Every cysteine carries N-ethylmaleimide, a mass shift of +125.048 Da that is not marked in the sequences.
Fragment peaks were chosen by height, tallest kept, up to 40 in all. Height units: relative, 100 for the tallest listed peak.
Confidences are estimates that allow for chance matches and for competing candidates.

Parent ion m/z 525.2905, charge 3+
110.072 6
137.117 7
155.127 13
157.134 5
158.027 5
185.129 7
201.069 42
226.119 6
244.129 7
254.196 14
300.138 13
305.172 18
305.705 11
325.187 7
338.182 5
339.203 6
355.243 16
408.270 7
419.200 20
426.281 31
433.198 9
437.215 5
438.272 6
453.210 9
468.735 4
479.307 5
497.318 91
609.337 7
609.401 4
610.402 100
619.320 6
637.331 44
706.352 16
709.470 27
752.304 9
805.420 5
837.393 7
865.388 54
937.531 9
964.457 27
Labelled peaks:
155.127: y1 +K(+8.01)
254.196: y2 +V
355.243: y3 +T
426.281: y4 +A
497.318: y5 +A
610.402: y6 +L
305.705: y6^2
709.470: y7 +V
937.531: y8 +C
338.182: b3 +SLH
453.210: b4 +D
637.331: b6 +AL
865.388: b7 +C
433.198: b7^2
964.457: b8 +V
137.117: y1-H2O
408.270: y4-H2O
479.307: y5-H2O
619.320: b6-H2O
609.337: a6
837.393: a7
157.134: internal-AL-CO
185.129: internal-AL
226.119: internal-AAT-H2O
244.129: internal-AAT
437.215: internal-LHDA
110.072: Imm-H
Peptide call: SLHDALCVLAATVK(+8.01)
Confidence: 99%
Calculated mass: 1572.8425 Da
Mass error: +4.5 ppm
Backbone bonds with an ion: 10 of 13
Organism: Drosophila melanogaster
Stretches of unproven order: S1-H3, A5-L6

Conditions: The material is from Drosophila melanogaster. Recorded for this sample: strain: S2R+; material: cells; silac mix: Hakai knockdown (heavy) vs lacZ control knockdown (light), forward. The proteins had been digested by trypsin. Spectra were recorded on Q Exactive Plus using HCD fragmentation.